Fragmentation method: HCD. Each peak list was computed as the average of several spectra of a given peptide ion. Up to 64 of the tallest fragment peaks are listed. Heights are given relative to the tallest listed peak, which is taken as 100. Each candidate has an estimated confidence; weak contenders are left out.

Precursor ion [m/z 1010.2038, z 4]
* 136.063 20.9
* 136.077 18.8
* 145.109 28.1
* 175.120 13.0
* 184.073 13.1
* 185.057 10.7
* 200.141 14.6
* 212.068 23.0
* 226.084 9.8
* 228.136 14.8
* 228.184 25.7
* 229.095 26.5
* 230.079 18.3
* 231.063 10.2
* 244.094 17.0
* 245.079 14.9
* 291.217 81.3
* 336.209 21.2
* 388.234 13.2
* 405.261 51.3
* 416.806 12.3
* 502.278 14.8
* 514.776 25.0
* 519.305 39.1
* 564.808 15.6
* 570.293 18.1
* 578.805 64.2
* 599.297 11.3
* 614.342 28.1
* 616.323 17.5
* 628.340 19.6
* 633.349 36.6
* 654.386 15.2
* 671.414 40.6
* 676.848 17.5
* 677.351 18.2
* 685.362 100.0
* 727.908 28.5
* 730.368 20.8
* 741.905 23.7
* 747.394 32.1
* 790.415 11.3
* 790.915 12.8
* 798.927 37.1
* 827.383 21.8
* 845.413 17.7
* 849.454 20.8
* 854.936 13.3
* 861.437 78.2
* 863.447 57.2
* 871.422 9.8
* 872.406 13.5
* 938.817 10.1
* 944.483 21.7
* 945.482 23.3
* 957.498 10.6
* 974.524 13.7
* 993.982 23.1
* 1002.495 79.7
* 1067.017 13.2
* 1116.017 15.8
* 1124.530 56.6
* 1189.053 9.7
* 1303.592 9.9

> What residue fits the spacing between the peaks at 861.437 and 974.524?
The peaks are 113.087 apart, matching leucine or isoleucine (L/I) with residue mass 113.084.

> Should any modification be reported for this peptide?
Affirmative: an iTRAQ 4-plex tag on the N-terminus and an iTRAQ 4-plex tag on K31.

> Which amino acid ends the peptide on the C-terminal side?
Residue: lysine (K).

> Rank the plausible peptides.
[iTRAQ4plex]-RRVDNNEQVNINEYDEDENDDDNNINNNNNK[iTRAQ4plex]
Confidence: 99%

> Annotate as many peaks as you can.
b10++ at 685.362 | y1 at 291.217 | b15++ at 1002.495 | y6 at 861.437 | b8++ at 578.805 | b13++ at 863.447 | b17++ at 1124.530 | y2 at 405.261 | b4 at 671.414 | y3 at 519.305 | b12++ at 798.927 | y4 at 633.349 | y5 at 747.394 | whole tag at 145.109 | internal-NN at 229.095 | b7++ at 514.776 | b11++ at 741.905 | b15-NH3++ at 993.982 | b4++ at 336.209 | y5-NH3 at 730.368 | b9++ at 628.340 | immonium Y at 136.077 | internal-DN at 230.079 | b10-NH3++ iso1 at 677.351 | b8-NH3++ at 570.293 | y4-NH3 at 616.323 | b10-NH3++ at 676.848 | internal-NE at 244.094 | b17-NH3++ at 1116.017 | b4-NH3 at 654.386 | internal-DE at 245.079 | internal-QV at 228.136 | y3-NH3 at 502.278 | internal-QV-CO at 200.141 | y7 at 974.524 | b13-NH3++ at 854.936 | y2-NH3 at 388.234 | b16++ at 1067.017 | b12-NH3++ iso1 at 790.915 | b12-NH3++ at 790.415 | y7-NH3 at 957.498 | internal-DD at 231.063 | b20++ at 1303.592 | internal-NE-H2O at 226.084 | b18++ at 1189.053

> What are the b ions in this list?
b4, b7, b8, b9, b10, b11, b12, b13, b15, b16, b17, b18 and b20.

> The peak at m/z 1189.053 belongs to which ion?
The identity of the m/z 1189.053 peak is b18++: the first 18 residues (RRVDNNEQVNINEYDEDE), charge 2+.

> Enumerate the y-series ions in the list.
y1, y2, y3, y4, y5, y6 and y7.